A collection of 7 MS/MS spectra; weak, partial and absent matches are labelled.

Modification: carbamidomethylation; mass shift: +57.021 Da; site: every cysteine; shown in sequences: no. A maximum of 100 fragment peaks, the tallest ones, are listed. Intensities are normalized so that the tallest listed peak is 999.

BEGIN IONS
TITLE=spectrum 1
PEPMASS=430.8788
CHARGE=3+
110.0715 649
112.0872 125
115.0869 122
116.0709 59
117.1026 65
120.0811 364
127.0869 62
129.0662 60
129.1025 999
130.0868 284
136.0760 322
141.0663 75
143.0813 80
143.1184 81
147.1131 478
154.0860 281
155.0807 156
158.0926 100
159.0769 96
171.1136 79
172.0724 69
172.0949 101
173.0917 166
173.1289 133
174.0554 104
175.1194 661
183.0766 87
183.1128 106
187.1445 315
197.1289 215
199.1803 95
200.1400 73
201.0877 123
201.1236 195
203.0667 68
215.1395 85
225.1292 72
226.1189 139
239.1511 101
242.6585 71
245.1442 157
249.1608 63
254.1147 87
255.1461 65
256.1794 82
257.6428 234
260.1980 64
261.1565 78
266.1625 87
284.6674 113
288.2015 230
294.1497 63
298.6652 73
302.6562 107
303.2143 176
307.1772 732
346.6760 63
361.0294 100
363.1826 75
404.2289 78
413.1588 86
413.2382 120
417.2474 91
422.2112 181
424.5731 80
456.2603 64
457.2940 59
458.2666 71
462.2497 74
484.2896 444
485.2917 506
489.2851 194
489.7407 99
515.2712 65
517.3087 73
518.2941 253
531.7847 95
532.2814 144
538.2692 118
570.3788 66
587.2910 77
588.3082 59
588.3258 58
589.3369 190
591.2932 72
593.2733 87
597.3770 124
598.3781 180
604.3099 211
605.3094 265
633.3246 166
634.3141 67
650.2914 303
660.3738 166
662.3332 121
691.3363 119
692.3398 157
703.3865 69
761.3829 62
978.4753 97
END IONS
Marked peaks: 147.11 is y1 +K, 261.16 is y2 +N, 593.27 is y4 +NW[Dioxidation], 650.29 is y5 +G, 266.16 is b2 +HK, 129.10 is y1-18, 130.09 is y1-17, 110.07 is immonium H, 120.08 is immonium F
Candidate peptides:
1. HKEFVGNW[Dioxidation]NK (toss-up, 40%)

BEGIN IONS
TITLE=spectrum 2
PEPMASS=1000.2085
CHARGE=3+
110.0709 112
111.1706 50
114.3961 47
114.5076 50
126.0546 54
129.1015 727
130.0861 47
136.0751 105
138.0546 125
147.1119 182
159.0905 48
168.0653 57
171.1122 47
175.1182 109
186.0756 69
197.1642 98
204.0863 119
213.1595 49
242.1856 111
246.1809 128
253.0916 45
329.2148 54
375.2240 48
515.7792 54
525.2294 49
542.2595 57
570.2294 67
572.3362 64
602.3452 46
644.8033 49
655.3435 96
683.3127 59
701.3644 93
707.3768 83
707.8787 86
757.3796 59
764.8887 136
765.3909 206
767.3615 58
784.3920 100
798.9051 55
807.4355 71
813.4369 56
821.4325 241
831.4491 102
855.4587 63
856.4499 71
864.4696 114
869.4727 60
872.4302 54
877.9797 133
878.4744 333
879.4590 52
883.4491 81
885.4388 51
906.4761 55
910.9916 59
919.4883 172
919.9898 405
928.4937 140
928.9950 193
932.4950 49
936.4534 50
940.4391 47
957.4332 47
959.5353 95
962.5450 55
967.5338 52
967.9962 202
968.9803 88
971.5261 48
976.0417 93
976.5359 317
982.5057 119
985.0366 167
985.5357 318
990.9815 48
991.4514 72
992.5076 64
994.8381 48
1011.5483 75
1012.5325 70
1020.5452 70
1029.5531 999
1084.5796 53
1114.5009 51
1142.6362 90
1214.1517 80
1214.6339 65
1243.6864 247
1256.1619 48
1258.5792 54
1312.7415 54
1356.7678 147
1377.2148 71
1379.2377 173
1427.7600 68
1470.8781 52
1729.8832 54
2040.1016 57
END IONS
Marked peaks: nothing assigned
Candidate peptides: none found

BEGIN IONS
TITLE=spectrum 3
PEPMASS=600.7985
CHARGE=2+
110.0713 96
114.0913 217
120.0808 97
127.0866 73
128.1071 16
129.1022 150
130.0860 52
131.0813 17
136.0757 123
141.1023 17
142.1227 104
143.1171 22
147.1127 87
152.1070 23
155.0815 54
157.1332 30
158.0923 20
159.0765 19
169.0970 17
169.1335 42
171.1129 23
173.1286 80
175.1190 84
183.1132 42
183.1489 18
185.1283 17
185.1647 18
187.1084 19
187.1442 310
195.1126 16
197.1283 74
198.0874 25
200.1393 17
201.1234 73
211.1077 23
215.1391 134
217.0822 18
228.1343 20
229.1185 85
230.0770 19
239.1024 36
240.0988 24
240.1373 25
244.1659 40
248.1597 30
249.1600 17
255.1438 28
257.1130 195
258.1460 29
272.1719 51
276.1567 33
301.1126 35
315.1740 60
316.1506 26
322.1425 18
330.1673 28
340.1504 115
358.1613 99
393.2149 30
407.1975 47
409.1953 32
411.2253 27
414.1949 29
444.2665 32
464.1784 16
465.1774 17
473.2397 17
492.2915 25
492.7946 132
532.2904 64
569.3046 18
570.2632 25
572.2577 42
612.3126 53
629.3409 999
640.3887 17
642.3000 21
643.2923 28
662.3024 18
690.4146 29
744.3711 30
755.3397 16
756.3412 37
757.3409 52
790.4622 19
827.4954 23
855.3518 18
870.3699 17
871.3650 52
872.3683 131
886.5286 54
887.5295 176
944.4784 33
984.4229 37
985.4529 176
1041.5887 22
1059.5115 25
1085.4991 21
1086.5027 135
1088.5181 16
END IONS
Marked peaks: 175.12 is y1 +R, 272.17 is y2 +P, 532.29 is y4 +PY, 629.34 is y5 +P, 315.17 is y5^2, 744.37 is y6 +D, 944.48 is y8 +TV, 1059.51 is y9 +D, 257.11 is b2 +[Acetyl]-VD, 358.16 is b3 +T, 572.26 is b5 +VD, 158.09 is y1-17, 255.14 is y2-17, 612.31 is y5-17, 239.10 is b2-18, 340.15 is b3-18, 114.09 is a1, 229.12 is a2, 330.17 is a3, 316.15 is internal-DTV, 136.08 is immonium Y
Candidate peptides:
1. [Acetyl]-VDTVDPPYPR (very likely, 85%)
Elemental formula: C54H81N13O18
Matched intensity: 40%
Cleavages seen: 8 of 9
Organism: Homo sapiens

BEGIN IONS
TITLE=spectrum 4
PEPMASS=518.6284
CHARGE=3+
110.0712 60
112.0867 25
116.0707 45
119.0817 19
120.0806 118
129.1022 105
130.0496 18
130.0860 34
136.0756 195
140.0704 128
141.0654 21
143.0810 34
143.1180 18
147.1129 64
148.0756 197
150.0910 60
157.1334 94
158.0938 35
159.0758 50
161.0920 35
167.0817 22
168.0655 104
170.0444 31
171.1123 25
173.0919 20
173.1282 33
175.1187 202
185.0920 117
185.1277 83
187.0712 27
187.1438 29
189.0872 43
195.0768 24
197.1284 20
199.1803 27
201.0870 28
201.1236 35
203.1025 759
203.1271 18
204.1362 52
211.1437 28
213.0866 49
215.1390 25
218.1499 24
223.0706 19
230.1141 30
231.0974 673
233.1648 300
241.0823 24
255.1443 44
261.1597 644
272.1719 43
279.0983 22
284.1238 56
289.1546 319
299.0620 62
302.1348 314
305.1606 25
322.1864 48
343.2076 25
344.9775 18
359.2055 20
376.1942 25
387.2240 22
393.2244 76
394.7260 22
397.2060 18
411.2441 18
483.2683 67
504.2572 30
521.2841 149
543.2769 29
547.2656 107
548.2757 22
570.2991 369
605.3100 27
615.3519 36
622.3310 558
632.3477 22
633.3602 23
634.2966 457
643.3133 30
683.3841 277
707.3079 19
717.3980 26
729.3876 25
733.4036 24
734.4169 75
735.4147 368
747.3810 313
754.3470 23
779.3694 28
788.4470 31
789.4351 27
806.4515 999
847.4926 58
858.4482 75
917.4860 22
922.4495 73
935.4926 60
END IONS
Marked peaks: nothing assigned
Candidate peptides: none found

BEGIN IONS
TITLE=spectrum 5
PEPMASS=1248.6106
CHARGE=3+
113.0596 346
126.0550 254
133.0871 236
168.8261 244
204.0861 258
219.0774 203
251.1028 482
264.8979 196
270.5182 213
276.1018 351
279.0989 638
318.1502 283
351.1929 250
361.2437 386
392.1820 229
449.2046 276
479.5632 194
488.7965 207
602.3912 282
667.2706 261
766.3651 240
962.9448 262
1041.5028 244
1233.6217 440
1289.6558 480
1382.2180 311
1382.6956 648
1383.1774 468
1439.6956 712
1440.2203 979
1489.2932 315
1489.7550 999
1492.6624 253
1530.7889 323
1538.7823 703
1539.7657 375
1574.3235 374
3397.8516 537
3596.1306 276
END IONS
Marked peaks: 361.24 is y3 +LTK, 602.39 is y5 +QI, 1233.62 is y21^2, 1382.70 is y24^2 +GQL, 1440.22 is y25^2 +D, 1489.76 is y26^2 +V, 279.10 is b2 +DY, 392.18 is b3 +I, 449.20 is b4 +G, 667.27 is b6 +M[Oxidation]A, 1530.79 is y27-17^2, 251.10 is a2, 276.10 is internal-GM[Oxidation]A, 318.15 is internal-IGM[Oxidation]
Candidate peptides:
1. DYIGM[Oxidation]AVVDGQLTCVYN[Deamidated]LGDREAELQVDQILTK (likely, 65%)
2. DYIGM[Oxidation]AVVDGQLTCVYNLGDREAELQ[Deamidated]VDQILTK (long shot, 15%)
The doubt is over which residue is modified.

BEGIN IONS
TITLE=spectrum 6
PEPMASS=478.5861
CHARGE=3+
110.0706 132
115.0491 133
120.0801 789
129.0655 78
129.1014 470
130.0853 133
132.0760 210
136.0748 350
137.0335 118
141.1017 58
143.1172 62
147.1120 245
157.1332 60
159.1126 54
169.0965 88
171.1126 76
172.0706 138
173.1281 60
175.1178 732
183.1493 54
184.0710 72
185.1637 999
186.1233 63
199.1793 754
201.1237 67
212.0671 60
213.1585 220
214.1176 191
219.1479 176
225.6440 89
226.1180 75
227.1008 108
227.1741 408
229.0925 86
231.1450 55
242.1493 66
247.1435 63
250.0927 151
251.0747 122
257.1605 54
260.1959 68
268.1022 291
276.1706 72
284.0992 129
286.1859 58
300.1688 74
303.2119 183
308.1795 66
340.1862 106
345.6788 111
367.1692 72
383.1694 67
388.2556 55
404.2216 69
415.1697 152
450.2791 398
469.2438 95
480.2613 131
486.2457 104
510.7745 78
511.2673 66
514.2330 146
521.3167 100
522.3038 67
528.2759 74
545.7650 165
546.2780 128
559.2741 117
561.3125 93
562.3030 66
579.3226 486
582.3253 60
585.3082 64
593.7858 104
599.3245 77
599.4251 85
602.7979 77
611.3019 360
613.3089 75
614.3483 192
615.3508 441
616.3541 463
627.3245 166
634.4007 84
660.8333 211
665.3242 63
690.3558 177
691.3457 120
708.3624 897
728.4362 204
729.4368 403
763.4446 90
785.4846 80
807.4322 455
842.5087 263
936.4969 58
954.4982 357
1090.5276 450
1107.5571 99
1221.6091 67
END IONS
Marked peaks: 175.12 is y1 +R, 303.21 is y2 +K, 450.28 is y3 +F, 225.64 is y3^2, 579.32 is y4 +E, 708.36 is y5 +E, 807.43 is y6 +V, 404.22 is y6^2, 954.50 is y7 +F, 1107.56 is y8 +H[Oxidation], 1221.61 is y9 +N, 611.30 is y9^2, 660.83 is y10^2 +V, 213.16 is b2 +LV, 480.26 is b4 +NH[Oxidation], 627.32 is b5 +F, 286.19 is y2-17, 561.31 is y4-18, 562.30 is y4-17, 690.36 is y5-18, 691.35 is y5-17, 345.68 is y5-18^2, 936.50 is y7-18, 469.24 is y7-17^2, 1090.53 is y8-17, 545.77 is y8-17^2, 602.80 is y9-17^2, 185.16 is a2, 599.32 is a5, 186.12 is internal-VN-28, 214.12 is internal-VN, 219.15 is internal-FV-28, 247.14 is internal-FV, 268.10 is internal-NH[Oxidation], 276.17 is internal-FK, 367.17 is internal-VNH[Oxidation], 415.17 is internal-NH[Oxidation]F, 110.07 is immonium H, 120.08 is immonium F
Candidate peptides:
1. LVNH[Oxidation]FVEEFKR (long shot, 35%)

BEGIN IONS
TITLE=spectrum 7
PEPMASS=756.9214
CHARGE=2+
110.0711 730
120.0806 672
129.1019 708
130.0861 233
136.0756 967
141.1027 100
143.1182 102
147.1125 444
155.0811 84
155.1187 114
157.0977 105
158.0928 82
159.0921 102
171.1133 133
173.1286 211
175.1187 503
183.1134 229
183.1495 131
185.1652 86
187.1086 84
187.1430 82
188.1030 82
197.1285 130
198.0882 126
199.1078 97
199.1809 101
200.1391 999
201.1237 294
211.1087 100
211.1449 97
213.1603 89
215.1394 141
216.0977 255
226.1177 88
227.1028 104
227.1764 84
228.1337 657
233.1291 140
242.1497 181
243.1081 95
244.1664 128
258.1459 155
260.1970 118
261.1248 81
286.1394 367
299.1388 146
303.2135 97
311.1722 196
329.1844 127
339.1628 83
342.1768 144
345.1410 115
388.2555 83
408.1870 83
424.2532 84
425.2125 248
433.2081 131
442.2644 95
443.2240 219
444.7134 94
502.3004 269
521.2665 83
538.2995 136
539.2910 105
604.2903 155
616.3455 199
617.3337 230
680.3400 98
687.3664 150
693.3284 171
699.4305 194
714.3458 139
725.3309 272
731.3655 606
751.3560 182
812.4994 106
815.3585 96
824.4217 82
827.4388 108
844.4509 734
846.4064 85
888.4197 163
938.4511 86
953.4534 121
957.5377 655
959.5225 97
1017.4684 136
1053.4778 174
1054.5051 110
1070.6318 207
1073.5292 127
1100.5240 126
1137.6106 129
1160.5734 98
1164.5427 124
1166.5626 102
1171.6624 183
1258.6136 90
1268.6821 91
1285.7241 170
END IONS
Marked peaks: 147.11 is y1 +K, 260.20 is y2 +I, 388.26 is y3 +Q, 502.30 is y4 +N, 617.33 is y5 +N[Deamidated], 731.37 is y6 +N, 844.45 is y7 +L, 957.54 is y8 +L, 1070.63 is y9 +L, 1171.66 is y10 +T, 1285.72 is y11 +N, 228.13 is b2 +NL, 342.18 is b3 +N, 443.22 is b4 +T, 129.10 is y1-18, 130.09 is y1-17, 714.35 is y6-17, 1268.68 is y11-17, 211.11 is b2-17, 425.21 is b4-18, 538.30 is b5-18, 200.14 is a2, 311.17 is internal-LNT-18, 329.18 is internal-LNT, 442.26 is internal-LNTL
Candidate peptides:
1. NLNTLLLNN[Deamidated]NQIK (toss-up, 50%)
2. NLNTLLLN[Deamidated]NNQIK (toss-up, 45%)
The doubt is over which residue is modified.
Organism: Homo sapiens

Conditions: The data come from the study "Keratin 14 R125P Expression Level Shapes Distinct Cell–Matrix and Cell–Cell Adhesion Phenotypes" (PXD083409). The sample was obtained from Homo sapiens. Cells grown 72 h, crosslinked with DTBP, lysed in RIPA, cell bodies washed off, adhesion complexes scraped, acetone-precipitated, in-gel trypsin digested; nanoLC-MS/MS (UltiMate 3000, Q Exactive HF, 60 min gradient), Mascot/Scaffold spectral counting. Sample details: material: integrin adhesion complexes from keratinocytes; time: 72 h culture; extract: DTBP-crosslinked integrin adhesion complex isolation, in-gel trypsin digestion. Digested with trypsin. Measurements were performed with Q Exactive HF as the instrument.